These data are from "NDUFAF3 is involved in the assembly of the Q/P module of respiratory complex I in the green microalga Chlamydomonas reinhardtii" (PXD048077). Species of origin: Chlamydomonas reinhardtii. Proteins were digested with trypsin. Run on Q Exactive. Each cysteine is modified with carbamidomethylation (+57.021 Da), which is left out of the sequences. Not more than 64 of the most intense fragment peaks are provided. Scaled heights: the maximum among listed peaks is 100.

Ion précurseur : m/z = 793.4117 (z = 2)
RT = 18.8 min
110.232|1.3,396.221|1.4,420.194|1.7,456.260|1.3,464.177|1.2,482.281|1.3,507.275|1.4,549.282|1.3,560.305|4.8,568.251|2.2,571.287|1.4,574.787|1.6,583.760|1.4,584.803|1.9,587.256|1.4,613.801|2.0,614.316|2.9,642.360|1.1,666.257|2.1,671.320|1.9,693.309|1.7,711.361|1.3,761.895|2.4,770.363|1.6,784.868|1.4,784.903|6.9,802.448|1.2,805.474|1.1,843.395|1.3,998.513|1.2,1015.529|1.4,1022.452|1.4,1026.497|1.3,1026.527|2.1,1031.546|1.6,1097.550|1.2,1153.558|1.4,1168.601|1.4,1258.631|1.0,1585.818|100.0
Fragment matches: 560.305 y5; 1015.529 y10; 1258.631 y13; 456.260 b5; 571.287 b6; 1026.527 b11; 1097.550 b12; 549.282 b12++; 613.801 b13++; 998.513 y10-NH3; 711.361 b15-H2O++; 784.903 parent-NH3++; 1585.818 parent
Interpretation: KAQAGDVDGAIAENVK (0.90)
Modifications: none | Elemental formula: C66H112N20O25 | Cleavages seen: 6 of 15 | Neutral mass: 1584.809 Da